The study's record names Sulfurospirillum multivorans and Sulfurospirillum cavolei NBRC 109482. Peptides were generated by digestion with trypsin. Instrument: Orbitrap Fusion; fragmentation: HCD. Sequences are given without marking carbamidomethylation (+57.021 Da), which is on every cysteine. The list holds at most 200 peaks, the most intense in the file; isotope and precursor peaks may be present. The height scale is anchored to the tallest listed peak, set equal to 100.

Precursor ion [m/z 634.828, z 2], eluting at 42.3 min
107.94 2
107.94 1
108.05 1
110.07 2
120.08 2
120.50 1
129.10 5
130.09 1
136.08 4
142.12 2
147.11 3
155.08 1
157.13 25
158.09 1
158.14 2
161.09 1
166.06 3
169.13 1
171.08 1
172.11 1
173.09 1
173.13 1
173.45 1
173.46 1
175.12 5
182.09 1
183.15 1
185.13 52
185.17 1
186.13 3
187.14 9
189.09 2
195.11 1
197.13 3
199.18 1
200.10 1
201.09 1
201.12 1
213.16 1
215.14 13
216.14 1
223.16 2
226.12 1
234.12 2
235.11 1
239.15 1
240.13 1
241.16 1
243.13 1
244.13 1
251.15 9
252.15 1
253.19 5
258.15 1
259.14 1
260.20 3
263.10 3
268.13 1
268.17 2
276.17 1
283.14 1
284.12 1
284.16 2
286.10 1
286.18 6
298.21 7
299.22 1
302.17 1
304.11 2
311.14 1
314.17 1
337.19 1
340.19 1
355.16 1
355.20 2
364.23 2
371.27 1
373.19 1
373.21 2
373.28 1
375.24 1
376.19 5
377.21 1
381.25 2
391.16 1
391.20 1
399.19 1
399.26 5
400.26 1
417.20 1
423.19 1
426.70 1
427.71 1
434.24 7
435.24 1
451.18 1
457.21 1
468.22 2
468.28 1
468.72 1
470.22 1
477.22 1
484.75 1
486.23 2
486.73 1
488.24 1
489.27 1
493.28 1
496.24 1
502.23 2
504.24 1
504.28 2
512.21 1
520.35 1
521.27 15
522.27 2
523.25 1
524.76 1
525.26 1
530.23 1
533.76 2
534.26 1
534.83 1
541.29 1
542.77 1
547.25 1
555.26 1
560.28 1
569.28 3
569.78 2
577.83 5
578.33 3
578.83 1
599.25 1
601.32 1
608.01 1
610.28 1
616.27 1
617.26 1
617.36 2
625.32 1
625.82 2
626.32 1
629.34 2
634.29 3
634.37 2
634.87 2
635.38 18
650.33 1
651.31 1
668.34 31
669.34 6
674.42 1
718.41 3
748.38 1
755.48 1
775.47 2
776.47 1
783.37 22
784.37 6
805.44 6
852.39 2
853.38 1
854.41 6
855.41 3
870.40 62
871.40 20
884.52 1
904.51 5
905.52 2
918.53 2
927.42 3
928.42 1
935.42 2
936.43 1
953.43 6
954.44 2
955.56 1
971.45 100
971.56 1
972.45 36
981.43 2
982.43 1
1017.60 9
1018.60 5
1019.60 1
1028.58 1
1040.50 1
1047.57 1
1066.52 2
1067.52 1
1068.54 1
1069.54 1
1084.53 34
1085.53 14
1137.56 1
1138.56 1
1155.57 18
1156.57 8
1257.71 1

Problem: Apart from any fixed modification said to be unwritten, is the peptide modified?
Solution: No, none.

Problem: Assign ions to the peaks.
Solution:
y1 175.12
y2 276.17
y3 377.21
y4 434.24
y5 521.27
y6 668.34
y7 783.37
y8 870.40
y9 971.45
y9++ 486.23
y10 1084.53
y10++ 542.77
y11 1155.57
b2 185.13
b3 298.21
b4 399.26
b6 601.32
y1-NH3 158.09
y2-NH3 259.14
y5-NH3 504.24
y6-H2O 650.33
y6-NH3 651.31
y8-H2O 852.39
y8-H2O++ 426.70
y9-H2O 953.43
y9-H2O++ 477.22
y10-H2O 1066.52
y10-H2O++ 533.76
y11-H2O 1137.56
y11-H2O++ 569.28
b4-H2O 381.25
b5-H2O 468.28
a2 157.13
a4 371.27
precursor-H2O++ 625.82
int. TS-CO 161.09
int. TS-H2O 171.08
int. IT-CO 187.14
int. TS 189.09
int. IT-H2O 197.13
int. IT 215.14
int. FS 235.11
int. DF 263.10
int. AIT-H2O 268.17
int. ITS-H2O 284.16
int. TSD-H2O 286.10
int. AIT 286.18
int. ITS 302.17
int. TSD 304.11
int. AITS 373.21
int. ITSD 417.20
int. TSDF 451.18
imm F 120.08
a2 13C 158.14
b2 13C 186.13
int. IT 13C 216.14
b3 13C 299.22
b4 13C 400.26
y4 13C 435.24
y9++ 13C 486.73
y5 13C 522.27
y10-H2O++ 13C 534.26
y11-H2O++ 13C 569.78
precursor-H2O++ 13C 626.32
y6 13C 669.34
y7 13C 784.37
y8-H2O 13C 853.38
y8 13C 871.40
y9-H2O 13C 954.44
y9 13C 972.45
y10-H2O 13C 1067.52
y10 13C 1085.53
y11-H2O 13C 1138.56
y11 13C 1156.57

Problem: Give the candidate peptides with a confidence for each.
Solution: IAITSDFSGTTR (confidence 99%)